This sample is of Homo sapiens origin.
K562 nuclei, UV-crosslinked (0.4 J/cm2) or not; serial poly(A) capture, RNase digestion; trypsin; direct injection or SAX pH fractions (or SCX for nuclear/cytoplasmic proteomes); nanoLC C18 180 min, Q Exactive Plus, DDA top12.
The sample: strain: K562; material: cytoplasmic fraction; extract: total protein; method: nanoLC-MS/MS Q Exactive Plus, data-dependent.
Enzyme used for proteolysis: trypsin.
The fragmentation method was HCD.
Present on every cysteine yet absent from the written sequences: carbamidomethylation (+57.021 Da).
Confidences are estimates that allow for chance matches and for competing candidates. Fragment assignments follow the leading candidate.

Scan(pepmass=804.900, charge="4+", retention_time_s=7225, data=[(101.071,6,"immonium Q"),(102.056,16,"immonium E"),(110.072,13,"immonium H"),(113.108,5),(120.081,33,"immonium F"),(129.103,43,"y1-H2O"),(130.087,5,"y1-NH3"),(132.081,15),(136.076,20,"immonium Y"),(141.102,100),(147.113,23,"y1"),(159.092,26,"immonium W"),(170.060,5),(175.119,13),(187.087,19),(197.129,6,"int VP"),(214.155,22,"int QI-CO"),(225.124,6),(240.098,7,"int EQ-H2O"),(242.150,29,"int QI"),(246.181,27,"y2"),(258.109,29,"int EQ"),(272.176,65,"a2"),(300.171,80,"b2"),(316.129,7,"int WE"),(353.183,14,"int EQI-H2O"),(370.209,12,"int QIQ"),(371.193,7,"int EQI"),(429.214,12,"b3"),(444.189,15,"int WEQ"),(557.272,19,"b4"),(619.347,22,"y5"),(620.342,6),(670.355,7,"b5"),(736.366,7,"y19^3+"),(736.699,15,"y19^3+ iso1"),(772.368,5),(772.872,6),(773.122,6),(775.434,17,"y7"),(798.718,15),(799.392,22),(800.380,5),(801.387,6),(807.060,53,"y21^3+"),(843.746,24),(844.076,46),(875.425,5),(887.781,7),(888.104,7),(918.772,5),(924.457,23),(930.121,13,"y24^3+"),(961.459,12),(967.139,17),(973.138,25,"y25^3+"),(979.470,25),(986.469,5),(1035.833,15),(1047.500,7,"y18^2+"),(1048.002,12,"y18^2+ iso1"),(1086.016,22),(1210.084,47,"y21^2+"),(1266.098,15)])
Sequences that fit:
#1 IWEQIQPDLHTNDECVATYKGVPFEVK (confidence 90%)
Modifications: only the fixed ones | Molecular formula: C145H218N36O45S | Calculated monoisotopic mass: 3215.5598 Da | Share of listed intensity explained: 62% | Bonds covered: 11 of 26 | From protein: Aminoacyl tRNA synthase complex-interacting multifunctional protein 1 (AIMP1, Q12904)